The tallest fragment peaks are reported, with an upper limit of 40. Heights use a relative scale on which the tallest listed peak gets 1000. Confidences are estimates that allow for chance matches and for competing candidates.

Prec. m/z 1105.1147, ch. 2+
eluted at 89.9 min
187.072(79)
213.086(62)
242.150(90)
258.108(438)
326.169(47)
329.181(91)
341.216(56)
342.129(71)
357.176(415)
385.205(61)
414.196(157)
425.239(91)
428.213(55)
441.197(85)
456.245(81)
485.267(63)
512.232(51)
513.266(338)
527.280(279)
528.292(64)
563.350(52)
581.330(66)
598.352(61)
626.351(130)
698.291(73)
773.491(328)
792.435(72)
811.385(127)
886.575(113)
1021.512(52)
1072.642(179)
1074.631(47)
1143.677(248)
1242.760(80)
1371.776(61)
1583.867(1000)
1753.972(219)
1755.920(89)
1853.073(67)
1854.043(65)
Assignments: {"y5": 563.350, "y7": 773.491, "y8": 886.575, "y10": 1072.642, "y11": 1143.677, "y13": 1371.776, "y15": 1583.867, "y15²⁺": 792.435, "y17": 1753.972, "b2": 187.072, "b3": 258.108, "b4": 357.176, "b5": 456.245, "b6": 513.266, "b7": 626.351, "a4": 329.181, "a7": 598.352, "internal PD": 213.086, "internal AAV": 242.150, "internal LPD": 326.169, "internal AAVV": 341.216, "internal PDE": 342.129, "internal PDEV": 441.197, "internal PDEVA": 512.232}
Hits:
  DAAVVGLPDEVAGELPIAFVVK - almost certain
Precursor mass error: +4.8 ppm
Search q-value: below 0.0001
Neutral mass: 2208.215 Da

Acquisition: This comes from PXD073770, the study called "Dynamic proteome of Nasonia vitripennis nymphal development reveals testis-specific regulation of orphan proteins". Species sampled: Nasonia vitripennis. For digestion, trypsin was used. The mass spectrometer used for acquisition was Q Exactive HF.